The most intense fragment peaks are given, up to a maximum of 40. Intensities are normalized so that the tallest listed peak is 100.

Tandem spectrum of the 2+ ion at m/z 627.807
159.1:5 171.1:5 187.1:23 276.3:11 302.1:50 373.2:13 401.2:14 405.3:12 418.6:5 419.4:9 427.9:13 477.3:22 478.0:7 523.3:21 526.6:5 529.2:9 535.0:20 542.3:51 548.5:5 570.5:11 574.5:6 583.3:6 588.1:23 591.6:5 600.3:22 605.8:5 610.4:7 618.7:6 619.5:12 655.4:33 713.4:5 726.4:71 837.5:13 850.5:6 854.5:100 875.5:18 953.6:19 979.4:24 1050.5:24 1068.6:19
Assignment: DADVQAIHETR (0.99)
Formula: C51H83N17O20
Bonds covered: 9 of 10
Marked peaks:
ion	m/z
a2	159.1
b2	187.1
y2	276.3
b3	302.1
a4	373.2
b4	401.2
y3	405.3
y7^2+	427.9
y8^2+	477.3
b5	529.2
y9^2+	535.0
y4	542.3
y10^2+	570.5
b6-NH3	583.3
b6	600.3
y5	655.4
b7	713.4
y6	726.4
y7-NH3	837.5
b8	850.5
y7	854.5
y8	953.6
b9	979.4
y9-H2O	1050.5
y9	1068.6

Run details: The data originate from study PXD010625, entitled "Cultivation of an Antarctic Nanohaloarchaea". Conditions of this sample: run type: fraction series; organism: Candidatus Nanohaloarchaeum antarcticus with Halorubrum lacusprofundi (enrichment co-culture); material: cells (whole cell protein extract); extract: SDS-PAGE gel slice, in-gel trypsin digest; fraction: gel slice 95-175 kDa. Protease: trypsin. Instrument | Orbitrap Fusion Lumos. Expect fragment mass errors of up to 0.5 m/z.